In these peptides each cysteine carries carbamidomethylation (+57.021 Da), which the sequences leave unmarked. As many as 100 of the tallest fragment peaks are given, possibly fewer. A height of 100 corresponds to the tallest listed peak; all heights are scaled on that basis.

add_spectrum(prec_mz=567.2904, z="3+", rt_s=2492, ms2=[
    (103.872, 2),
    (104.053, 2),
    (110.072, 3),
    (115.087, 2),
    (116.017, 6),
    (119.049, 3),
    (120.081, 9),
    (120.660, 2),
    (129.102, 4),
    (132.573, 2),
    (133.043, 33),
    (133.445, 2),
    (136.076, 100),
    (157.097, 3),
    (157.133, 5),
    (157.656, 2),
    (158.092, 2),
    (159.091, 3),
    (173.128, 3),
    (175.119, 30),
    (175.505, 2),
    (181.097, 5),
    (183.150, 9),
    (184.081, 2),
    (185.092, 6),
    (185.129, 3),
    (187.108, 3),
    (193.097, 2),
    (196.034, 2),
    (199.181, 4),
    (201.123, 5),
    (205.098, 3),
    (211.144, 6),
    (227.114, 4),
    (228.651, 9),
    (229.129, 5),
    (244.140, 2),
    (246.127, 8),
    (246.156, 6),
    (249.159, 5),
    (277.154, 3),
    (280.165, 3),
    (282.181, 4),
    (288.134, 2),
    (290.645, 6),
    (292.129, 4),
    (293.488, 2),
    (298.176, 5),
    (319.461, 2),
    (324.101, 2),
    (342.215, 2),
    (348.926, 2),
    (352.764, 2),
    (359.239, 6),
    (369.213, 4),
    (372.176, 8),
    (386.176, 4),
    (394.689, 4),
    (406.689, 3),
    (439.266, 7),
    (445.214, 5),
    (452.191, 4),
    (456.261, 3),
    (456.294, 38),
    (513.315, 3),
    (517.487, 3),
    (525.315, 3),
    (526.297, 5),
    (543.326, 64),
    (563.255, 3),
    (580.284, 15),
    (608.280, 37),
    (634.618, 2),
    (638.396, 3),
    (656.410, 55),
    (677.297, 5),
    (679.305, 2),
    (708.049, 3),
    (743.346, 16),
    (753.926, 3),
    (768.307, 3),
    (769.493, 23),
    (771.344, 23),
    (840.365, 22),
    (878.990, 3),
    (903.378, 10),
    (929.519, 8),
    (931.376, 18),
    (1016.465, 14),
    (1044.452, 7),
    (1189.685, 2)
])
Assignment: SRGSGYYCLLSPLAR
Match confidence: confident
Other candidates: nothing close
Mods: only the fixed ones | Matched intensity: 78% | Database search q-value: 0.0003 | Neutral mass: 1698.849 Da
Peak labels: 136.076 imm Y; 543.326 y_5; 656.410 y_6; 456.294 y_4; 608.280 b_6; 133.043 imm C(cam); 175.119 y_1; 771.344 b_7; 769.493 y_7; 931.376 b_8; 743.346 a_7; 580.284 a_6; 1016.465 a_9; 903.378 a_8; 183.150 int. PL-CO; 228.651 y_4++; 929.519 y_8; 439.266 y_4-NH3; 1044.452 b_9; 211.144 int. PL; 246.156 y_2; 185.092 int. SP; 359.239 y_3; 157.133 int. LA-CO; 201.123 int. LS; 298.176 int. LSP; 229.129 y_2-NH3; 445.214 b_5; 526.297 y_5-NH3; 282.181 int. PLA; 369.213 int. SPLA; 386.176 b_7++; 227.114 b_2-NH3; 456.261 y_8-H2O++; 157.097 int. SP-CO; 280.165 int. LSP-H2O; 185.129 int. LA; 525.315 y_5-H2O; 638.396 y_6-H2O; 173.128 int. LS-CO; 342.215 y_3-NH3; 324.101 int. YC; 158.092 y_1-NH3; 244.140 b_2

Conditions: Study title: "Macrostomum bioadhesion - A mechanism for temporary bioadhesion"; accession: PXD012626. Sample from Macrostomum lignano. The peptides result from digestion with trypsin. The instrument was Q Exactive, and the fragmentation method was HCD.